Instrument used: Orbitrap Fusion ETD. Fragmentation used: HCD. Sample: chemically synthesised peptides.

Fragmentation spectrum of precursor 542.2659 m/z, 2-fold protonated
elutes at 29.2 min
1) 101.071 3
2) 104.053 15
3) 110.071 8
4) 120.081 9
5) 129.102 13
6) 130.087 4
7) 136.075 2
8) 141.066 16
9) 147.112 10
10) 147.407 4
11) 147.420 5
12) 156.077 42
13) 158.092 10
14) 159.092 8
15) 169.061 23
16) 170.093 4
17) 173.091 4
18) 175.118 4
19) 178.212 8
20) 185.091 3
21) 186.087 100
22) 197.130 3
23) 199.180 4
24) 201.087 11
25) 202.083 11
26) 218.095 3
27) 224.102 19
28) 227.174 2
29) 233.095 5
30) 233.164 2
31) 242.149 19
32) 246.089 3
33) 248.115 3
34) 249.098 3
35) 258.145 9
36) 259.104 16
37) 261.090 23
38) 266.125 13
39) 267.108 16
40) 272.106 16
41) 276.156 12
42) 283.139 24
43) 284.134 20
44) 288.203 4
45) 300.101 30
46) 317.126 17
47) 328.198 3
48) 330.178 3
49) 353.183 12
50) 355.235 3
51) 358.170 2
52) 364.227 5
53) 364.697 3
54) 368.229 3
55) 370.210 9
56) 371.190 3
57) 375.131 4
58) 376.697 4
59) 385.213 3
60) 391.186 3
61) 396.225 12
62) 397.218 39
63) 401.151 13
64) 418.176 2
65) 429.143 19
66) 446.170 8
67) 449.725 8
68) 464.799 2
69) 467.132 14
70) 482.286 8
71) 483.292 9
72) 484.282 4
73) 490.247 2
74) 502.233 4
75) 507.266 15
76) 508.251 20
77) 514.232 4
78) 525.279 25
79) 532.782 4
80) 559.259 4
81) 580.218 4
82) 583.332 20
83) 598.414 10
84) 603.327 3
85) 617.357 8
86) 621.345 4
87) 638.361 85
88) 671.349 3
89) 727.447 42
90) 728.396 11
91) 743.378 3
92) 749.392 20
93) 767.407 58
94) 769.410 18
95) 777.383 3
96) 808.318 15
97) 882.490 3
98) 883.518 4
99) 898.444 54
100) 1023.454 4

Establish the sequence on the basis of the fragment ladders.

Since the precursor at m/z 542.2659 has charge 2+, its neutral mass is 1082.517 Da.

In the y series, reading runs from the C-terminus and begins at water plus a proton (19.018):
y1 156.077: +137.059 = H
y2 284.134: +128.057 = Q
y3 397.218: +113.084 = L/I
y4 525.279: +128.061 = Q
y5 638.361: +113.082 = L/I
y6 767.407: +129.046 = E
y7 898.444: +131.037 = M
From the final y ion to the whole peptide (MH+): 185.08 = a gap that may be A + N, or G + Q (this step gives no order)

b fragments, read from the N-terminus, starting with one proton (1.007):
b2 186.087: +185.080 = a gap that may be A + N, or G + Q (this step gives no order)
b3 317.126: +131.039 = M
b4 446.170: +129.044 = E
b5 559.259: +113.089 = L/I

These singly charged ions give only part of the sequence: [gap 185.080]MELQLQH. Read L as L or I.

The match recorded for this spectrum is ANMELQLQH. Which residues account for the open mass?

Gap 185.080 -> AN (185.080)
The peptide's calculated mass is 1082.518 Da.

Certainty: very high, 99%
Ion assignments:
- Q immonium, 101.071
- M immonium, 104.053
- H immonium, 110.071
- y1, 156.077
- a2, 158.092
- b2-NH3, 169.061
- b2, 186.087
- int NM-CO, 218.095
- int ME-CO, 233.095
- int LQ, 242.149
- int NM, 246.089
- int ME, 261.090
- y2-H2O, 266.125
- y2-NH3, 267.108
- y2, 284.134
- b3-NH3, 300.101
- b3, 317.126
- int ELQ-H2O, 353.183
- int LQL, 355.235
- int QLQ, 370.210
- int ELQ, 371.190
- int NME, 375.131
- y3, 397.218
- a4, 418.176
- b4-NH3, 429.143
- b4, 446.170
- y7++, 449.725
- int LQLQ, 483.292
- int ELQL, 484.282
- int MELQ, 502.233
- y4-H2O, 507.266
- y4-NH3, 508.251
- y4, 525.279
- b5, 559.259
- y5, 638.361
- y6-H2O, 749.392
- y6, 767.407
- y7, 898.444